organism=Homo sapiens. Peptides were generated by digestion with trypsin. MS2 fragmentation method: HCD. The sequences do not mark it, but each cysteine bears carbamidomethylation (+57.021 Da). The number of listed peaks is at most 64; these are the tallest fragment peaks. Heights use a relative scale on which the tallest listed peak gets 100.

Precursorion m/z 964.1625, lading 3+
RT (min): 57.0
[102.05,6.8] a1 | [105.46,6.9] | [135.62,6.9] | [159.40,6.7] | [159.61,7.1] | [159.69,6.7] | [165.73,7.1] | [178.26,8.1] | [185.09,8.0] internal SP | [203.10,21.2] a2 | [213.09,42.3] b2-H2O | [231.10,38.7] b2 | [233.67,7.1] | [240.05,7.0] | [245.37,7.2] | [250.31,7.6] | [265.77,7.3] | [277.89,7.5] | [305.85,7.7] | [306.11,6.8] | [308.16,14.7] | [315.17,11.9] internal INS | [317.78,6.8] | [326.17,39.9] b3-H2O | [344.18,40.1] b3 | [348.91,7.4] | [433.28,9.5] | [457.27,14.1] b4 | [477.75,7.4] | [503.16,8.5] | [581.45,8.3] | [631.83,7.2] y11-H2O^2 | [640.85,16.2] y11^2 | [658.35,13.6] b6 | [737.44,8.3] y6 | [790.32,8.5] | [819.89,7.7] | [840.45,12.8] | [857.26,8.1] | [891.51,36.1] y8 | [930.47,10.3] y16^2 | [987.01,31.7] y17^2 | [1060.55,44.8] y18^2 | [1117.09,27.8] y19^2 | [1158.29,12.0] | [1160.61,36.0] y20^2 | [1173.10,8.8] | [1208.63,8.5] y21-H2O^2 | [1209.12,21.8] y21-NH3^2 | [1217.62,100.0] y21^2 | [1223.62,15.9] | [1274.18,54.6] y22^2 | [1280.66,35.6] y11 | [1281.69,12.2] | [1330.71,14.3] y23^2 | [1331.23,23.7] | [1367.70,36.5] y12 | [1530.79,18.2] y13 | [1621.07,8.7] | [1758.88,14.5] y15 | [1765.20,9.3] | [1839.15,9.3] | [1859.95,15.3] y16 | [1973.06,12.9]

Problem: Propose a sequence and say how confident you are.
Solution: [Acetyl]-STLINSLFLTDLYSPEYPGPSHRIK
Confidence: 0.90

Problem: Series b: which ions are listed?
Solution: b2, b3, b4 and b6.

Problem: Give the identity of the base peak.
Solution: m/z 1217.62 is identified as y21^2, representing the last 21 residues (NSLFLTDLYSPEYPGPSHRIK), charge 2+.

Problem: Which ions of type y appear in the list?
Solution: y6, y8, y11, y12, y13, y15, y16, y17, y18, y19, y20, y21, y22 and y23.

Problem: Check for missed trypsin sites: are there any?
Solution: The enzyme failed to cut after R23, giving a count of 1.